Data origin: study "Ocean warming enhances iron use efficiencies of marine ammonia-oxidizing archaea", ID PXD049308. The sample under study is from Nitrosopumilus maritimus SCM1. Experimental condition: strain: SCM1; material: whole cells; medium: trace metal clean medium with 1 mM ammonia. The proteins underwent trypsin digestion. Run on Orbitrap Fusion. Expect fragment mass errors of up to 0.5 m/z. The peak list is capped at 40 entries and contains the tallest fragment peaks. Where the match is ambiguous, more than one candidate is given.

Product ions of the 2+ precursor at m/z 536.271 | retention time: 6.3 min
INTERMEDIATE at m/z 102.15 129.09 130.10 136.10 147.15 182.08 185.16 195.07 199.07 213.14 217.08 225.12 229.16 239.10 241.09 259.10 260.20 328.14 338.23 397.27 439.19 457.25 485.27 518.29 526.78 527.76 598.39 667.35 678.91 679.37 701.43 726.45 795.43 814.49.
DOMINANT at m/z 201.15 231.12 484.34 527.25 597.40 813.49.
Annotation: 484.34 y4, 813.49 y7, 527.25 parent-H2O++, 597.40 y5, 231.12 a2, 814.49 y7 iso1, 129.09 y1-H2O, 147.15 y1, 241.09 b2-H2O, 259.10 b2, 260.20 y2, 457.25 b4-H2O, 726.45 y6, 485.27 y4 iso1, 328.14 b3-H2O, 397.27 y3, 598.39 y5 iso1, 102.15 a1, 795.43 y7-H2O
Peptide: EESEISHIK [99%]
PTMs: none; Elemental formula: C45H74N12O18; Theoretical neutral mass: 1070.5244 Da; Bond coverage: 7 of 8; Protein match: Probable translation initiation factor IF-2 (infB, A9A2Z7); Observed mass: 1070.527 Da; Order not shown by the fragments: none